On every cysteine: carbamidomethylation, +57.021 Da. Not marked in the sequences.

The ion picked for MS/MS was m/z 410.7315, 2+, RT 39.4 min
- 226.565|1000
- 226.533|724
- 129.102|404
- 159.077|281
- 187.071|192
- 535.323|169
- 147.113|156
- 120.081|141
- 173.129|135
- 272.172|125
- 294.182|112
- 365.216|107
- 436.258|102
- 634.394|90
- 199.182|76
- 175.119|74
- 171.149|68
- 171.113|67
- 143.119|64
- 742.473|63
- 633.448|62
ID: DAVVAAFK [99%]
Precursor mass error: -0.7 ppm | Intensity explained: 42% | Bonds covered: 6 of 7 | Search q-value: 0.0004 | Stretches of unproven order: D1-A2
Interpreted peaks: 147.113 [y1] | 294.182 [y2] | 365.216 [y3] | 436.258 [y4] | 535.323 [y5] | 634.394 [y6] | 187.071 [b2] | 129.102 [y1-H2O] | 159.077 [a2] | 120.081 [F immonium]

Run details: The analysed material came from Fomitopsis pinicola. Proteins were proteolysed with trypsin. Source instrument: Orbitrap Exploris 480.